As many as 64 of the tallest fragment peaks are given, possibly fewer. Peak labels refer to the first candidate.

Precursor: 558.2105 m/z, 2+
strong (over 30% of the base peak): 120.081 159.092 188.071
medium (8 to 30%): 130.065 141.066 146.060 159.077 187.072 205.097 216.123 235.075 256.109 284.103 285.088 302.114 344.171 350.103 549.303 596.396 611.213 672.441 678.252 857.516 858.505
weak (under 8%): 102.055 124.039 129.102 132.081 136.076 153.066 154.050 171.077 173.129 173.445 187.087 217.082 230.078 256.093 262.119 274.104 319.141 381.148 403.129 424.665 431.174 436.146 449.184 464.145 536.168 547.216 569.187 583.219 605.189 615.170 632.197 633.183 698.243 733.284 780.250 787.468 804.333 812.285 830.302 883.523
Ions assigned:
205.097,y1 +W
319.141,y2 +N
187.072,b2 +GE
274.104,b3 +S
536.168,b5 +M[Oxidation]D
187.087,y1-H2O
302.114,y2-NH3
449.184,y3-NH3
678.252,y5-NH3
256.093,b3-H2O
403.129,b4-H2O
632.197,b6-H2O
633.183,b6-NH3
733.284,b7-CH4SO
780.250,b7-NH3
159.077,a2
350.103,internal SM[Oxidation]D
464.145,internal SM[Oxidation]DN
102.055,immonium E
120.081,immonium F
159.092,immonium W
Peptide matches:
1) GESM[Oxidation]DNFNW, 0.99
Formula: C47H62N12O18S
Mass error: +3.5 ppm
Share of listed intensity explained: 40%
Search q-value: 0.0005
Precursor neutral mass: 1114.406 Da
Order not fixed by the main ion series: G1-E2, M4-D5, N6-F7

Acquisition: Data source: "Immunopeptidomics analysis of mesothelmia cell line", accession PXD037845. Sampled organism(s): Homo sapiens. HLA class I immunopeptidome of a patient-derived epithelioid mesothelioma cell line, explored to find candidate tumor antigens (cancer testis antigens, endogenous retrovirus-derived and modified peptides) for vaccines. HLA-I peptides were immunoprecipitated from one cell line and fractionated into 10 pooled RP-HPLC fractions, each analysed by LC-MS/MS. Protease treatment was omitted before the peptides were measured. Spectra from Orbitrap Fusion.